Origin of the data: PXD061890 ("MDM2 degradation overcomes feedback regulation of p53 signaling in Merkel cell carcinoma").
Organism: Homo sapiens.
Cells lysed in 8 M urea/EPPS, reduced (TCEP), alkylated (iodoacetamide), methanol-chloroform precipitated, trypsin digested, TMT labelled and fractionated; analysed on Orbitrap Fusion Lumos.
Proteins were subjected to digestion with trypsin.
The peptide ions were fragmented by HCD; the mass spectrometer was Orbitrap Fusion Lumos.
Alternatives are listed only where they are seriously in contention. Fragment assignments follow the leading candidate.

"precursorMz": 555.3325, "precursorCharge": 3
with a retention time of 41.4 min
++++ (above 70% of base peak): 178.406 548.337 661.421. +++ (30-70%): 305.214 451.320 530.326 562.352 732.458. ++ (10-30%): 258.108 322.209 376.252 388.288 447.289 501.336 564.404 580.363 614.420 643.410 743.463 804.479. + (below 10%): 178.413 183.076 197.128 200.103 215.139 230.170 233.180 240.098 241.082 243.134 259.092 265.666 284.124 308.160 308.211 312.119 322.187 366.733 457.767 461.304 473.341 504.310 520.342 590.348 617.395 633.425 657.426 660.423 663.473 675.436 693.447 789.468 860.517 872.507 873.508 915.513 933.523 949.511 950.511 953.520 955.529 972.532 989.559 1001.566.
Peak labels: 451.32 y1, 562.35 y2, 675.44 y3, 804.48 y4, 376.25 b1, 447.29 b2, 548.34 b3, 661.42 b4, 732.46 b5, 860.52 b6, 989.56 b7, 657.43 y3-H2O, 915.51 y5-NH3, 457.77 y5-H2O(2+), 530.33 b3-H2O, 643.41 b4-H2O, 972.53 b7-NH3, 520.34 a3, 633.43 a4, 197.13 internal-TL-H2O, 200.10 internal-AQ, 215.14 internal-TL, 240.10 internal-QE-H2O, 243.13 internal-EL, 258.11 internal-QE, 305.21 whole tag
What it could be:
* [TMTpro]-AATLAQELE[Dehydrated]K[TMTpro] (70%)
* [TMTpro]-AATLAQE[Dehydrated]LEK[TMTpro] (10%)
The peaks do not settle the modification site.
Observed mass: 1662.976 Da